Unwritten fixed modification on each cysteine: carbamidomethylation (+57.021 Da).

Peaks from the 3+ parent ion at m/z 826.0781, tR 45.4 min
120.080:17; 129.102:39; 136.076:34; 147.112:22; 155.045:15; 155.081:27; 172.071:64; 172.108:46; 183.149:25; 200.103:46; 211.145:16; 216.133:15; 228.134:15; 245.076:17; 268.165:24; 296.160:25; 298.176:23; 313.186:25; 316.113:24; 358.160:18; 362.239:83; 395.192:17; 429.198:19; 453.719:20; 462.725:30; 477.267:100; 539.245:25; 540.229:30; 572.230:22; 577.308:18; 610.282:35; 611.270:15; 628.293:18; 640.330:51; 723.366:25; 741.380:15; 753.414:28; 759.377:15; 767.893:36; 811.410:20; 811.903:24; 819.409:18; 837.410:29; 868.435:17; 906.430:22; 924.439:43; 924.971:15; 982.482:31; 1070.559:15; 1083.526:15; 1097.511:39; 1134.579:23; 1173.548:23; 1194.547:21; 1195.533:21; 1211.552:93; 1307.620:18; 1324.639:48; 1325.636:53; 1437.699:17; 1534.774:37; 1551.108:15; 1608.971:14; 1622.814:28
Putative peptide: QAIEDALNSPLLNDNDIYN[Deamidated]SKK
Confidence in the match: secure
Modifications: deamidation on N19
Elemental formula: C106H170N28O40
Calculated monoisotopic mass: 2475.2129 Da
Bonds covered: 16 of 21
From protein: Cell division protein FtsZ (ftsZ, A0A1P8JI24)
Protein's organism: Prevotella intermedia
Order taken from the database: Q1-A2, E4-A6, P10-L11, S20-K21
Interpreted peaks:
147.11 → y1 +K
362.24 → y3 +SK
477.27 → y4 +N[Deamidated]
640.33 → y5 +Y
753.41 → y6 +I
868.44 → y7 +D
982.48 → y8 +N
1097.51 → y9 +D
1211.55 → y10 +N
1324.64 → y11 +L
1534.77 → y13 +PL
767.89 → y13++
811.41 → y14++ +S
924.97 → y16++ +LN
200.10 → b2 +QA
313.19 → b3 +I
628.29 → b6 +EDA
741.38 → b7 +L
129.10 → y1-H2O
1307.62 → y11-NH3
759.38 → y13-NH3++
296.16 → b3-NH3
539.25 → b5-H2O
540.23 → b5-NH3
610.28 → b6-H2O
611.27 → b6-NH3
723.37 → b7-H2O
837.41 → b8-H2O
924.44 → b9-H2O
1134.58 → b11-H2O
172.11 → a2
183.15 → int PL-CO
211.15 → int PL
216.13 → int SK
228.13 → int LN
245.08 → int ED
298.18 → int SPL
316.11 → int EDA
358.16 → int IED
429.20 → int AIED
136.08 → imm(Y)
1325.64 → y11 13C

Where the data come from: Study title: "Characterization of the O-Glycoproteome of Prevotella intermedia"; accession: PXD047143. The sample was prepared from Prevotella intermedia ATCC 25611 = DSM 20706. The sample: strain: ATCC 25611. Proteolysis: trypsin. Mass spectrometer: Orbitrap Fusion Lumos.